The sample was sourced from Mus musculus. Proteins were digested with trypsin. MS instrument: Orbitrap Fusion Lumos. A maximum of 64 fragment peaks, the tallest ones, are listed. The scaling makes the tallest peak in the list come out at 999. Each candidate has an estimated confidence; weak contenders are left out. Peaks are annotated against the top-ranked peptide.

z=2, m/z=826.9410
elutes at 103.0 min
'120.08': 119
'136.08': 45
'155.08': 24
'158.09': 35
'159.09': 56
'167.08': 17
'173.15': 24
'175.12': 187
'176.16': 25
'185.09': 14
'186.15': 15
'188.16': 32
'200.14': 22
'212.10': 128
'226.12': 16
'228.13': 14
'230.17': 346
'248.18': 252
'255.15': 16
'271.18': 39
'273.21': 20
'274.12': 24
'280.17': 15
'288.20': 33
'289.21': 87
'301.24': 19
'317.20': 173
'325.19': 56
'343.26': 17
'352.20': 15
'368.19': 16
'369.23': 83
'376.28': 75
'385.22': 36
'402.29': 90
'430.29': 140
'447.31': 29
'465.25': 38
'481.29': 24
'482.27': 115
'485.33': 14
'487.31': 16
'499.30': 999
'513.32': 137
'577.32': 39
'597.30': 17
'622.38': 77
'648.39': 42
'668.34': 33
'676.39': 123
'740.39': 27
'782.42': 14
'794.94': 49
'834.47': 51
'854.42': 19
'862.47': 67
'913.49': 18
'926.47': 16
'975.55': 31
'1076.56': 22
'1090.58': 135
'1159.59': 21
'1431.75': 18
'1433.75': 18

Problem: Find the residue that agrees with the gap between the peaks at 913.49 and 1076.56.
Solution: It works out to 163.07, which fits tyrosine (Y) (residue mass 163.06).

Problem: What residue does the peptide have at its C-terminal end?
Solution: Residue: arginine (R).

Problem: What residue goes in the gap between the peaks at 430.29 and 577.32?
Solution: A difference of 147.03 is observed; it matches methionine (M) with oxidation, residue mass 147.04.

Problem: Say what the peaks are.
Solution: immonium Y 136.08, y1-NH3+ 158.09, immonium W 159.09, y1+ 175.12, internal-NL-CO 200.14, internal-PN 212.10, internal-NL 228.13, tag ion 230.17, y2-NH3+ 271.18, y2+ 288.20, a1+ 289.21, b1+ 317.20, internal-PNL 325.19, y3-NH3+ 385.22, a2+ 402.29, b2+ 430.29, y4-H2O+ 481.29, y4-NH3+ 482.27, y4+ 499.30, b3-CH4SO+ 513.32, b3+ 577.32, y5-NH3+ 597.30, b4-CH4SO+ 676.39, b4+ 740.39, p-CH4SO++ 794.94, b5-CH4SO+ 862.47, y7+ 913.49, b5+ 926.47, b6-CH4SO+ 975.55, y8+ 1076.56, b7-CH4SO+ 1090.58, y9-CH4SO+ 1159.59

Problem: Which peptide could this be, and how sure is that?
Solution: {"(tmt)-SLM(ox)YWLDPNLR": 0.99}